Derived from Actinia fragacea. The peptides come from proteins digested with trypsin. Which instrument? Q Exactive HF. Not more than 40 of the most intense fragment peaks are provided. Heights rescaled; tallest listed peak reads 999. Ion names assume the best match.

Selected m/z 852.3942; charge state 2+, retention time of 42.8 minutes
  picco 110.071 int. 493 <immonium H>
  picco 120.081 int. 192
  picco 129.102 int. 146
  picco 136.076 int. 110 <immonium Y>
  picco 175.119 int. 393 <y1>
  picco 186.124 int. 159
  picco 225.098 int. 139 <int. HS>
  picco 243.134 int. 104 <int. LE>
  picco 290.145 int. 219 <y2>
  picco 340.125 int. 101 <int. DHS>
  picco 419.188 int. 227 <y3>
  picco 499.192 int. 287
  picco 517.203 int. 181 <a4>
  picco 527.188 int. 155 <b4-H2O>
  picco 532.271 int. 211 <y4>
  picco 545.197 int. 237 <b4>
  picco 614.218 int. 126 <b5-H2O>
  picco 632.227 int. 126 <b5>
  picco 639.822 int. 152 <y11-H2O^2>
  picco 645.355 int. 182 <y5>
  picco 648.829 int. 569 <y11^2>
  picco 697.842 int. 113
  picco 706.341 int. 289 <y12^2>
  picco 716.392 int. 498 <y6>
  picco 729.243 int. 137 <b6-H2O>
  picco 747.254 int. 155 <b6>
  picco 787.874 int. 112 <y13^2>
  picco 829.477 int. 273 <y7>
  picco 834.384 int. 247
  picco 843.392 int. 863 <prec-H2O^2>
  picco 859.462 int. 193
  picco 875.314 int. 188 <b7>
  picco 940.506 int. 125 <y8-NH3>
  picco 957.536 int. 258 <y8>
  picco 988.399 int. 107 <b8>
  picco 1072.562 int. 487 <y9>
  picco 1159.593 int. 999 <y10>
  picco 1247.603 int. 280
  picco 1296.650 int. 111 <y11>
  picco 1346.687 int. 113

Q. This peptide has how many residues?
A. 14 residues in total.

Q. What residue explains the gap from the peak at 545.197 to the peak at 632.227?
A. With a residue mass of 87.032, serine (S) matches the gap of 87.030.

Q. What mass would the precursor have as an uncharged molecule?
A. By the relation M = (m/z − 1.00728) × 2, M is 1702.774 Da.

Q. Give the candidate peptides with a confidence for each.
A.
1) EYDHSDQIALLEDR (almost certain)

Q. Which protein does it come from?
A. Tropomyosin-1-like (LOC116307355, A0A6P8J928, Actinia tenebrosa), residues 92 to 105.

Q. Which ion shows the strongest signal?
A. m/z 1159.593 is y10: the last 10 residues (SDQIALLEDR), charge 1+.

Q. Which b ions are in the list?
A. b4, b5, b6, b7 and b8.